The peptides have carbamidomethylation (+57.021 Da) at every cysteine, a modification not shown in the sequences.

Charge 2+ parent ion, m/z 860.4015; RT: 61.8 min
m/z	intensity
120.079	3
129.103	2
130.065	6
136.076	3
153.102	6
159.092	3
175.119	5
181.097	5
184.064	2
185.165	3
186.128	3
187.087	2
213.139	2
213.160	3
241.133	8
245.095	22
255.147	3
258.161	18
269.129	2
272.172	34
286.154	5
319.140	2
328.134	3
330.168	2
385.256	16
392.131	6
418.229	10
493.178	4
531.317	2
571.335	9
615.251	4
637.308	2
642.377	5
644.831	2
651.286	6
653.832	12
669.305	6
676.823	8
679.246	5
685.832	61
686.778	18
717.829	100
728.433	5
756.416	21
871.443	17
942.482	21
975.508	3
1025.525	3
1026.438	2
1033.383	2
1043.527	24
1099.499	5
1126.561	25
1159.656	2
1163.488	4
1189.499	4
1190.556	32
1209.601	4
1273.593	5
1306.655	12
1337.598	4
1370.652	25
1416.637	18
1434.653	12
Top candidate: WVPM(ox)M(ox)TADNAWLPR, firm
Chemical formula: C77H114N20O21S2
Calculated mass: 1718.7909 Da
Error: -1.4 ppm
Share of listed intensity explained: 76%
Bonds covered: 12 of 13
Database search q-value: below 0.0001
Organism: Sordaria macrospora
Precursor neutral mass: 1718.788 Da
Order taken from the database: W1-V2
Peak assignments: 159.092 immonium W, 175.119 y1, 245.095 PM(ox) internal, 255.147 y2-17, 258.161 a2, 272.172 y2, 286.154 b2, 385.256 y3, 392.131 PM(ox)M(ox) internal, 493.178 PM(ox)M(ox)T internal, 571.335 y4, 642.377 y5, 669.305 y11(2+), 679.246 PM(ox)M(ox)TAD internal, 685.832 y12-64(2+), 717.829 y12(2+), 756.416 y6, 871.443 y7, 942.482 y8, 1025.525 y9-18, 1043.527 y9, 1126.561 y10-64, 1190.556 y10, 1273.593 y11-64, 1337.598 y11, 1370.652 y12-64, 1416.637 y12-18, 1434.653 y12

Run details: Sampled organism(s): Sordaria macrospora. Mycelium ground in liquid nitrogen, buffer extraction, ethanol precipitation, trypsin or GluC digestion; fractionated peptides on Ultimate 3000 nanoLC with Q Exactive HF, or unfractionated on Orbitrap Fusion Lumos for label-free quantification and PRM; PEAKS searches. Experimental condition: strain: R19027 (wild type); genotype: wild type; genome: PRJNA391581; material: mycelium; time: 7 days; medium: BMM liquid medium; method: trypsin digestion, pH 8. The protease used was trypsin.